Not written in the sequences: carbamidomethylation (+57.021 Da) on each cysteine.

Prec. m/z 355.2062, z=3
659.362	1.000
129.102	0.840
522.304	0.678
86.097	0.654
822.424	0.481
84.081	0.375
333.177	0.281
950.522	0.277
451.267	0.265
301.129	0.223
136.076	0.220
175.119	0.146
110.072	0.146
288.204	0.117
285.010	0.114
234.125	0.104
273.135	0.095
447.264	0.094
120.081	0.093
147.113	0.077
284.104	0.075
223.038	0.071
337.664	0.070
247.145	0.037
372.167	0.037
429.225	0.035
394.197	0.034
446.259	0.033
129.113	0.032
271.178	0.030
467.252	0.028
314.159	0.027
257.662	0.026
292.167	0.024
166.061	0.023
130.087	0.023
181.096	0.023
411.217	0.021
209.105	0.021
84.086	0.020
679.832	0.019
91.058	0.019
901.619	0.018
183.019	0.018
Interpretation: LKYHAYLR (99%)
Monoisotopic mass: 1062.5974 Da | Mass error: -0.6 ppm | Matched intensity: 69% | Bonds covered: 7 of 7 | Protein: 60S ribosomal protein L16 (BJF96_g6488, A0A2J8ENU3) | Organism: Verticillium dahliae | Order not fixed by the main ion series: none
Peak identities: 659.362 is y5 | 522.304 is y4 | 86.097 is immonium L/I | 822.424 is y6 | 84.081 is immonium K-NH3 | 950.522 is y7 | 451.267 is y3 | 301.129 is internal YH | 136.076 is immonium Y | 175.119 is y1 | 110.072 is immonium H | 288.204 is y2 | 273.135 is internal YH-CO | 372.167 is internal YHA | 429.225 is internal KYH | 129.113 is immonium R | 271.178 is y2-NH3 | 467.252 is y7-NH3²⁺ | 292.167 is internal KY | 209.105 is internal HA

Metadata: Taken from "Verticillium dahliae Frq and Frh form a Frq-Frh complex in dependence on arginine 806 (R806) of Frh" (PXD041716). Origin (species): Verticillium dahliae JR2. Sample details: strain: JR2; material: mycelium; medium: simulated xylem medium; time: 2 days; extract: GFP pull-down eluate. The enzyme used for digestion was trypsin. Analysis was carried out on Q Exactive HF. Processing: isotope clusters collapsed and converted to charge 1; other peaks left as measured.